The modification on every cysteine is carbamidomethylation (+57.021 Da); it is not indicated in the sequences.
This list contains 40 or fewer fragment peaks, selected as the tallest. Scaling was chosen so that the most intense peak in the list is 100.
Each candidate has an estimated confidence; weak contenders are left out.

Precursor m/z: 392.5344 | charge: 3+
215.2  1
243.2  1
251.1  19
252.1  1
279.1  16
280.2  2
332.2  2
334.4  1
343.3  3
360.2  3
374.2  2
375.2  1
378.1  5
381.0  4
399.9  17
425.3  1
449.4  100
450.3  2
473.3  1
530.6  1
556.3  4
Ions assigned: 556.3 [y4], 343.3 [y5²⁺ +E], 399.9 [y6²⁺ +L], 449.4 [y7²⁺ +V], 279.1 [b2 +DY], 378.1 [b3 +V], 360.2 [b3-H2O], 251.1 [a2]
Candidates:
1) DYVLEMLHR (confidence 99%)
Formula: C52H82N14O15S | Matched intensity: 89% | From protein: Large ribosomal subunit protein bL19m (A0A8W8MXV7) | Taxon: Magallana gigas | Precursor neutral mass: 1174.581 Da

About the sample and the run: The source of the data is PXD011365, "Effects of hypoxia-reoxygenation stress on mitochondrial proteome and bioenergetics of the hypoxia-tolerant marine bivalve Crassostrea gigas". Sample source (organism): Magallana gigas. Sample conditions: material: gill mitochondria; extract: phosphoprotein-enriched mitochondrial proteins. Proteolytic enzyme: trypsin. Expect fragment mass errors of up to 0.5 m/z.